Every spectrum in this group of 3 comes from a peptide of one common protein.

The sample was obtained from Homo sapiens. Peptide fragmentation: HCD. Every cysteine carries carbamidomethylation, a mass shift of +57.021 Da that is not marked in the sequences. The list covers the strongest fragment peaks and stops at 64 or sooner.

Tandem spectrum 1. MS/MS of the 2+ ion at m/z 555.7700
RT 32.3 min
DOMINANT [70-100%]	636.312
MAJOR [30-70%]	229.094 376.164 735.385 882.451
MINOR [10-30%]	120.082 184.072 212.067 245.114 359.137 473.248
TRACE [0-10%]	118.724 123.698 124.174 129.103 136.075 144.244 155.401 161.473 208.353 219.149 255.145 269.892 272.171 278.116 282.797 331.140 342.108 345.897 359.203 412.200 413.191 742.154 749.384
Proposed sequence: NNFVYNSPR (prob. 0.99)
Fragment annotation:
y2	272.171
y3	359.203
y4	473.248
y5	636.312
y6	735.385
y7	882.451
b2	229.094
b3	376.164
y2-NH3	255.145
b2-NH3	212.067
b3-NH3	359.137
int(YN)	278.116
immonium F	120.082
immonium Y	136.075

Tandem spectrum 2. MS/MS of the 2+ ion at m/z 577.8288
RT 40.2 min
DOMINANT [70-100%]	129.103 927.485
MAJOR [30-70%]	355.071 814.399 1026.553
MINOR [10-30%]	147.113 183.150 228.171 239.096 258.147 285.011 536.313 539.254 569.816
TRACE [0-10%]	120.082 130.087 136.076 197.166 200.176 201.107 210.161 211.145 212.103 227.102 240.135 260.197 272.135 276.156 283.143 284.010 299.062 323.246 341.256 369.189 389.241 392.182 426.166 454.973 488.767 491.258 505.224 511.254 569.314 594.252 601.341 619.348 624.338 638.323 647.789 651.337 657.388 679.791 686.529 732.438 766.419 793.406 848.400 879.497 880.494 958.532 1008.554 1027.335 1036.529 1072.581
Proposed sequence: KVIYDFIEK (prob. 0.99)
Fragment annotation:
y1	147.113
y2	276.156
y3	389.241
y4	536.313
y5	651.337
y6	814.399
y7	927.485
y8	1026.553
b2	228.171
b3	341.256
b5	619.348
b6	766.419
b7	879.497
y1-H2O	129.103
y1-NH3	130.087
y2-H2O	258.147
b2-H2O	210.161
b2-NH3	211.145
b3-H2O	323.246
b5-H2O	601.341
a2	200.176
precursor-NH3++	569.314
int(IYD)	392.182
int(YDF)	426.166
int(IYDF)	539.254
immonium F	120.082
immonium Y	136.076
precursor-NH3++ iso1	569.816
b7 iso1	880.494

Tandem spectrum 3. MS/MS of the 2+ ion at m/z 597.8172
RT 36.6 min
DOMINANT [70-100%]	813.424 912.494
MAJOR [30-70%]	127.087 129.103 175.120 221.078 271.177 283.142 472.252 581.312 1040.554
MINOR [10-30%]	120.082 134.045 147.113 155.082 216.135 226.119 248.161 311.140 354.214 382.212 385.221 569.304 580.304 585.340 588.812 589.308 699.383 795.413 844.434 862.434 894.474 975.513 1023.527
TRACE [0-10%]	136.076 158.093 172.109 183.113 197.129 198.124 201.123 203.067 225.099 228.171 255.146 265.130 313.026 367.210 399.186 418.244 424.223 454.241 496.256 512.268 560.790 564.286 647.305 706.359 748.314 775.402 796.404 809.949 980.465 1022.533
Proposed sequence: GPQVNNISHTK (prob. 0.99)
Fragment annotation:
y1	147.113
y2	248.161
y3	385.221
y4	472.252
y5	585.340
y6	699.383
y7	813.424
y8	912.494
y9	1040.554
y10++	569.304
b2	155.082
b3	283.142
b4	382.212
b5	496.256
y1-H2O	129.103
y3-H2O	367.210
y4-H2O	454.241
y7-H2O	795.413
y7-NH3	796.404
y8-H2O	894.474
y9-H2O	1022.533
y9-NH3	1023.527
y9-NH3++	512.268
y10-NH3++	560.790
b3-H2O	265.130
b7-NH3	706.359
a2	127.087
a3	255.146
a4	354.214
precursor-H2O++	588.812
precursor-NH3++	589.308
int(IS-H2O)	183.113
int(PQ-CO)	198.124
int(IS)	201.123
int(SH)	225.099
int(PQ)	226.119

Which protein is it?
Actin nucleation-promoting factor WASL (WASL, O00401).

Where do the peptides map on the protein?
NNFVYNSPR (96-104), GPQVNNISHTK (176-186), KVIYDFIEK (253-261).

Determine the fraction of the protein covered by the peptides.
29 of 505 amino acid residues (6%).